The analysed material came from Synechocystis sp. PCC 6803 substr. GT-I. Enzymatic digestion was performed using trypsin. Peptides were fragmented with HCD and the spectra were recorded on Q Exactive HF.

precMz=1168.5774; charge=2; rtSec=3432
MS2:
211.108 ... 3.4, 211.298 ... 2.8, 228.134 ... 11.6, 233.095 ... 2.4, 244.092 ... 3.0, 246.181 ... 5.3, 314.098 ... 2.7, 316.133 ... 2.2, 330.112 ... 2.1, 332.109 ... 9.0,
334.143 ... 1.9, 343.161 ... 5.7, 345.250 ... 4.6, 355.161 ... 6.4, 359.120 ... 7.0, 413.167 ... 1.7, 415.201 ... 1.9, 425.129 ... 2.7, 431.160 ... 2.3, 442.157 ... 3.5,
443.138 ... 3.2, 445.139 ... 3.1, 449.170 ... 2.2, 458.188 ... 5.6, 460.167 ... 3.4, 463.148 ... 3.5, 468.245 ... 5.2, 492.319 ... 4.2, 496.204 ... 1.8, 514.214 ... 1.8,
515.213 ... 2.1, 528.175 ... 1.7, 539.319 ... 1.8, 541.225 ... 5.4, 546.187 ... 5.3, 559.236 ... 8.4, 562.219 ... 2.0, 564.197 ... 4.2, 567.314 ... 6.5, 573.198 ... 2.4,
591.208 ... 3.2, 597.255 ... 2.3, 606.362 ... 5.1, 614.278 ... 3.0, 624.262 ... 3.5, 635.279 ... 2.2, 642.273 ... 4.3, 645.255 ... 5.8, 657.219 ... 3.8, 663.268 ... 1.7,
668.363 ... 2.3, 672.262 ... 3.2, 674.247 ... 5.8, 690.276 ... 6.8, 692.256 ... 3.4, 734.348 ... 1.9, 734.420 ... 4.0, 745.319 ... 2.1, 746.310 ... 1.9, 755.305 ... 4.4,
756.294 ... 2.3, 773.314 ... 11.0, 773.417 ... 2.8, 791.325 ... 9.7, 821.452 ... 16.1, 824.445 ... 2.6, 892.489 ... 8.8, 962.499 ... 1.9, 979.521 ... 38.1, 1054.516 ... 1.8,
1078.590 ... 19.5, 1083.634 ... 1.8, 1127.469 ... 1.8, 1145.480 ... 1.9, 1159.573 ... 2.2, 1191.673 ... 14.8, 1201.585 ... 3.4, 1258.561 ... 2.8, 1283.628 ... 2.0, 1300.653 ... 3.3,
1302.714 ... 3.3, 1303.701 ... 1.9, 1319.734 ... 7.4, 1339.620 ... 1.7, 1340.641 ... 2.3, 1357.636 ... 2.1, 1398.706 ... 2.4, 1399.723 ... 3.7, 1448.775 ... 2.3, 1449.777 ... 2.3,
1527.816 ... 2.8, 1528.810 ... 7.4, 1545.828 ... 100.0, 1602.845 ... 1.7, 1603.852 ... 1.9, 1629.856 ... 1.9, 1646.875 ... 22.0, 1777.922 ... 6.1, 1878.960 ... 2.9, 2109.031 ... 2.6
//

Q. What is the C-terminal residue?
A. Lysine (K).

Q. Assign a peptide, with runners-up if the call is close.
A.
  VQDDTMTPEQLVSASQNFVVK 99%

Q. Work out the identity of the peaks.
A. b2-NH3 (211.108), b2 (228.134), int(TM) (233.095), int(QD) (244.092), y2 (246.181), int(DDT-H2O) (314.098), int(TMT-H2O) (316.133), int(DDT) (332.109), int(TMT) (334.143), b3 (343.161), y3 (345.250), int(PEQ) (355.161), int(QDD) (359.120), int(DTMT) (449.170), b4 (458.188), int(QDDT) (460.167), int(DDTM) (463.148), int(PEQL) (468.245), y4 (492.319), b5-H2O (541.225), b5 (559.236), int(PEQLV) (567.314), y5 (606.362), b6-H2O (672.262), b6 (690.276), y6 (734.420), b7-H2O (773.314), y14 2+ (773.417), b7 (791.325), y7 (821.452), y8 (892.489), y9-NH3 (962.499), y9 (979.521), y10 (1078.590), b10-H2O (1127.469), b10 (1145.480), p-H2O 2+ (1159.573), y11 (1191.673), b11 (1258.561), y12-NH3 (1302.714), y12 (1319.734), b12-H2O (1339.620), b12 (1357.636), y13 (1448.775), y13 isotope (1449.777), y14-H2O (1527.816), y14-NH3 (1528.810), y14 (1545.828), y15-NH3 (1629.856), y15 (1646.875), y16 (1777.922), y17 (1878.960), y19 (2109.031)

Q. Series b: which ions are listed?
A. b2, b3, b4, b5, b6, b7, b10, b11 and b12.